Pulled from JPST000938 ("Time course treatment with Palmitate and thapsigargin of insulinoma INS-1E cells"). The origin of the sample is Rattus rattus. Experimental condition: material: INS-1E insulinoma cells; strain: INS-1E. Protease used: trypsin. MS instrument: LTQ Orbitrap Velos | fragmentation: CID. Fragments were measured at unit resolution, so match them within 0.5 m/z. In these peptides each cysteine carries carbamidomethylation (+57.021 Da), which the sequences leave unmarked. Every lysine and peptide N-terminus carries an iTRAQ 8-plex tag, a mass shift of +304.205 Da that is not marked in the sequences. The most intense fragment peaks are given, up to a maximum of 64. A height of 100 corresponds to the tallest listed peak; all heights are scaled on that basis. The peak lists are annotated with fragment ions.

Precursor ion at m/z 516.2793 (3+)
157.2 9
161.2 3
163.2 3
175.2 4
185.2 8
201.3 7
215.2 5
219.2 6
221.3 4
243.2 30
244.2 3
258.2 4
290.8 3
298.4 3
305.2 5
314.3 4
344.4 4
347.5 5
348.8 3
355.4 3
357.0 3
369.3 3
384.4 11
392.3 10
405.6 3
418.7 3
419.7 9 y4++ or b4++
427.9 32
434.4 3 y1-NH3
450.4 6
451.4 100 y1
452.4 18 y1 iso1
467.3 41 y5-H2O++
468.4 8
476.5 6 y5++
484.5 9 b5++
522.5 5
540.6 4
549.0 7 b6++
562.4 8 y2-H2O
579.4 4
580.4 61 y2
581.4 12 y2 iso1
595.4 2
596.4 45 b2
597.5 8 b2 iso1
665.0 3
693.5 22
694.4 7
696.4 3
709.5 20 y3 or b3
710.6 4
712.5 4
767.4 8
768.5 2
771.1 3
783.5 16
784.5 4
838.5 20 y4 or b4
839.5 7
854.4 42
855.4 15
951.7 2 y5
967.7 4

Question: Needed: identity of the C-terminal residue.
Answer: Residue: lysine (K).

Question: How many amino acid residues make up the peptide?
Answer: A total of 7 residues.

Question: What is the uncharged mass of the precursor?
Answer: 1545.816 Da, from (m/z − 1.00728) × 3.

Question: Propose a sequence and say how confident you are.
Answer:
  M[+31.9898]QLEEEK | 90%

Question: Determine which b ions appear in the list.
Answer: b2, b5 and b6.

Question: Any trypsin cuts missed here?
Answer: No.

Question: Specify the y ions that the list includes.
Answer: y1, y2 and y5.